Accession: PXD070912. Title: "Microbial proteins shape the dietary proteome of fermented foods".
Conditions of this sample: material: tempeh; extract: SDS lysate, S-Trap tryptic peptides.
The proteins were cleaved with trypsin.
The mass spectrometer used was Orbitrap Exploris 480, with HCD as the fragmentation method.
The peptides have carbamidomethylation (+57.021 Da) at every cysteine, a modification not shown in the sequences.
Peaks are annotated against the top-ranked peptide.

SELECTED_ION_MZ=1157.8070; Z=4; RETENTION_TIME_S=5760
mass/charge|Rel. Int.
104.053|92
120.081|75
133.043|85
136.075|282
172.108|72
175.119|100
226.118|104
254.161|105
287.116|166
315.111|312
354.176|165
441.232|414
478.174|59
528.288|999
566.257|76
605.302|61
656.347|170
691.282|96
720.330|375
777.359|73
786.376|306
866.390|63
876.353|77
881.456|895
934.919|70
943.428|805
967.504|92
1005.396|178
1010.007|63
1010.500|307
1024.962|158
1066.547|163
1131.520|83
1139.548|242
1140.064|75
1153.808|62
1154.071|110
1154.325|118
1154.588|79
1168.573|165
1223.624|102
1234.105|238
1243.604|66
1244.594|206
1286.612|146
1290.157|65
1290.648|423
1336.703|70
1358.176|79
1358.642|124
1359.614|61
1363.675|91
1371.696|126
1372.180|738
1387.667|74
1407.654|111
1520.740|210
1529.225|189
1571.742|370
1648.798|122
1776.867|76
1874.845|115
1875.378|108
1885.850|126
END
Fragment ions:
m/z 175.12: y1 +R
m/z 528.29: y4 +PQQ
m/z 656.35: y5 +Q
m/z 881.46: y7 +PQ
m/z 441.23: y7++
m/z 1010.50: y8 +E
m/z 1139.55: y9 +E
m/z 1286.61: y10 +F
m/z 1387.67: y11 +T
m/z 1571.74: y13 +PS
m/z 786.38: y13++
m/z 866.39: y14++ +C
m/z 1885.85: y16 +PG
m/z 943.43: y16++
m/z 1024.96: y17++ +Y
m/z 254.16: b2 +RP
m/z 605.30: b5 +SYT
m/z 720.33: b6 +N(deam)
m/z 777.36: b7 +G
m/z 566.26: b10++ +PQE
m/z 1244.59: b11 +I
m/z 1407.65: b12 +Y
m/z 1520.74: b13 +I
m/z 1648.80: b14 +Q
m/z 1776.87: b15 +Q
m/z 1010.01: b18++ +GKG
m/z 1066.55: b19++ +I
m/z 1140.06: b20++ +F
m/z 1168.57: b21++ +G
m/z 1234.11: b22++ +M
m/z 1290.65: b23++ +I
m/z 1372.18: b24++ +Y
m/z 1529.23: b27++ +PGC
m/z 934.92: y16-NH3++
m/z 1363.68: b24-NH3++
m/z 226.12: internal PQ
m/z 315.11: internal PGC
m/z 354.18: internal PQQ
m/z 478.17: internal YPGC
m/z 104.05: imm M
m/z 120.08: imm F
m/z 133.04: imm C(cam)
m/z 136.08: imm Y
Peptide: RPSYTN(deam)GPQEIYIQQGKGIFGMIYPGCPSTFEEPQQPQQR (firm, 98%)
Modifications: deamidation on N6 | Elemental formula: C205H307N55O64S2 | Calculated monoisotopic mass: 4627.1900 Da | Mass error: +1.9 ppm | Share of listed intensity explained: 83% | Observed mass: 4627.199 Da | Residues the ladder does not order: R1-P2, S3-T5, P8-E10, G16-G18, P25-G26, P28-S29, P34-Q35, P37-Q39